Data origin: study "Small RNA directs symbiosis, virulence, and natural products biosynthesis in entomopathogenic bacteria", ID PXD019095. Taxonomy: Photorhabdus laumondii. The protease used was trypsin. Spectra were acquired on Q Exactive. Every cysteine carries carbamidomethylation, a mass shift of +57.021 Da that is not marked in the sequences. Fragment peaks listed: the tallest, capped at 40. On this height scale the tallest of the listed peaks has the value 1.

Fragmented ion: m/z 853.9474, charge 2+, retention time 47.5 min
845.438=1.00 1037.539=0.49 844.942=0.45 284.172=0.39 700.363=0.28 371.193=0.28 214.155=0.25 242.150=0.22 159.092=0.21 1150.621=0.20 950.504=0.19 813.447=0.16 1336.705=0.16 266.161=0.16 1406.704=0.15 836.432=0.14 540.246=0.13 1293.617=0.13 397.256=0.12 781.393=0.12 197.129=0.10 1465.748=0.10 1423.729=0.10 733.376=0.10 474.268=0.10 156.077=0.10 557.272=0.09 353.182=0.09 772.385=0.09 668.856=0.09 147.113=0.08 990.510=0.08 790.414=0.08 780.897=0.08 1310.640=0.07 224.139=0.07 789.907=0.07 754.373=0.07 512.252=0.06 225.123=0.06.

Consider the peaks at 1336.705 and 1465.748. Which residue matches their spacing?
Spacing 129.043 -> glutamate (E), residue mass 129.043.

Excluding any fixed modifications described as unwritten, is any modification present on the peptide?
No modification to report.

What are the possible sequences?
  QLEWLSHISSEIHK (firm)

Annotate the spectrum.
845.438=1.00[parent-NH3^2] 1037.539=0.49[y9] 844.942=0.45[parent-H2O^2] 284.172=0.39[y2] 700.363=0.28[y6] 371.193=0.28[b3] 214.155=0.25[a2] 242.150=0.22[b2] 159.092=0.21[immonium W] 1150.621=0.20[y10] 950.504=0.19[y8] 813.447=0.16[y7] 1336.705=0.16[y11] 266.161=0.16[y2-H2O] 1406.704=0.15[b12-NH3] 836.432=0.14[?] 540.246=0.13[b4-NH3] 1293.617=0.13[b11-NH3] 397.256=0.12[y3] 781.393=0.12[b13^2 M+1] 197.129=0.10[?] 1465.748=0.10[y12] 1423.729=0.10[b12] 733.376=0.10[y12^2] 474.268=0.10[?] 156.077=0.10[?] 557.272=0.09[b4] 353.182=0.09[b3-H2O] 772.385=0.09[b13-NH3^2] 668.856=0.09[y11^2] 147.113=0.08[y1] 990.510=0.08[b8-NH3] 790.414=0.08[?] 780.897=0.08[b13^2] 1310.640=0.07[b11] 224.139=0.07[b2-H2O] 789.907=0.07[?] 754.373=0.07[?] 512.252=0.06[?] 225.123=0.06[b2-NH3].